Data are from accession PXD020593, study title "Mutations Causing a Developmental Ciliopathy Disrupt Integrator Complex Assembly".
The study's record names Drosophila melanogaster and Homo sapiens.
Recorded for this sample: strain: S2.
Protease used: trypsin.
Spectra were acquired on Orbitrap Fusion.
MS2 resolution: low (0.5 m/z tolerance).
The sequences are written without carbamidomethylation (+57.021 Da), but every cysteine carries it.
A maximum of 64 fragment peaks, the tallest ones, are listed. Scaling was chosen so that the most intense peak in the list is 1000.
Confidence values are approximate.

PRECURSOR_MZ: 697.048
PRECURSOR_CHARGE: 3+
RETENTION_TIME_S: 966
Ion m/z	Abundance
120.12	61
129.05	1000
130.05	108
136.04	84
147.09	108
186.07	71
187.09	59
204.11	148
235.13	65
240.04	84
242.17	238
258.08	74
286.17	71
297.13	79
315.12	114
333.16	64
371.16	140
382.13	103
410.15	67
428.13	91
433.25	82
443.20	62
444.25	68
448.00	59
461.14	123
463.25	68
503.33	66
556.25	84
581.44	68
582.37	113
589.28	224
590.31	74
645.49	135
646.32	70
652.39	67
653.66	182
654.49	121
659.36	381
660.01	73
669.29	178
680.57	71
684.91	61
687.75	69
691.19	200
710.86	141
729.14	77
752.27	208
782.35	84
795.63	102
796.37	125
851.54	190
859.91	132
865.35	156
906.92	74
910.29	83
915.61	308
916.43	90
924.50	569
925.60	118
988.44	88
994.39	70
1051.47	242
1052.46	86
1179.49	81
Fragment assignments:
y1	147.09
y2	204.11
y3	333.16
y4	461.14
y5	589.28
y6	752.27
y7	865.35
y7(2+)	433.25
y8	994.39
y9	1051.47
y10	1179.49
y12(2+)	710.86
y14(2+)	796.37
y15(2+)	859.91
y16(2+)	924.50
y17(2+)	988.44
y17(3+)	659.36
b2	242.17
b3	371.16
b5	556.25
b7	782.35
y1-H2O	129.05
y3-H2O	315.12
y4-H2O	443.20
y11-H2O(2+)	645.49
y16-H2O(2+)	915.61
b6-NH3	652.39
b6 or b12(2+)	669.29
p-H2O(3+)	691.19
immonium Y	136.04
y9 iso1	1052.46
Putative IDs:
1. IKEQGILQQGELYKQEGK - 0.99
Mods: none | Theoretical neutral mass: 2088.1215 Da | Backbone bonds with an ion: 17 of 17 | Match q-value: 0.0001 | Species: Drosophila melanogaster | Stretches of unproven order: none